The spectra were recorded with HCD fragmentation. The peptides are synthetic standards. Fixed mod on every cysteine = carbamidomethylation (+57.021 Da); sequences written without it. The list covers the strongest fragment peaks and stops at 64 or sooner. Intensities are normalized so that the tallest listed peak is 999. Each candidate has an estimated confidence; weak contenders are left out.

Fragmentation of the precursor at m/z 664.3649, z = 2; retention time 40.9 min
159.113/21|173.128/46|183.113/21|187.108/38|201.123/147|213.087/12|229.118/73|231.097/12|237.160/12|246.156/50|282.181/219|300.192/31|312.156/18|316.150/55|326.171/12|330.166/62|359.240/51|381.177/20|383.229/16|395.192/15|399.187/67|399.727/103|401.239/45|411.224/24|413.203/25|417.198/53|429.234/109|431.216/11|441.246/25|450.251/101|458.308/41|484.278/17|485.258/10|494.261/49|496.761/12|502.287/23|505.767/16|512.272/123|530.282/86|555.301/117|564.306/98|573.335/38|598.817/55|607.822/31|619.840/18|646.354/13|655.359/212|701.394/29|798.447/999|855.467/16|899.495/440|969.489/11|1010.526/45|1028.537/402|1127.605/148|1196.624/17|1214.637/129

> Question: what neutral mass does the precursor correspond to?
That works out to 1326.715 Da: (m/z − 1.00728) × 2.

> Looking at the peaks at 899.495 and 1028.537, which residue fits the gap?
The separation is 129.042, consistent with glutamate (E) at residue mass 129.043.

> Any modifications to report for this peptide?
No, nothing to report.

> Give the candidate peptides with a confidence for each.
  ISVETPQDVLRA - confident

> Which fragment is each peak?
y2	246.156
y3	359.240
y4	458.308
y5	573.335
y6	701.394
y7	798.447
y7^2	399.727
y8	899.495
y8^2	450.251
y9	1028.537
y10	1127.605
y10^2	564.306
y11	1214.637
y11^2	607.822
b2	201.123
b3	300.192
b4	429.234
b5	530.282
b9	969.489
b11^2	619.840
y8-H2O^2	441.246
y9-H2O	1010.526
y9-H2O^2	505.767
y10-H2O^2	555.301
y11-H2O	1196.624
y11-H2O^2	598.817
b2-H2O	183.113
b3-H2O	282.181
b4-H2O	411.224
b5-H2O	512.272
a2	173.128
a4	401.239
a5	502.287
precursor-H2O^2	655.359
int. SV-CO	159.113
int. SV	187.108
int. ET-H2O	213.087
int. VE	229.118
int. ET	231.097
int. VET-H2O	312.156
int. SVE	316.150
int. VET	330.166
int. SVET	417.198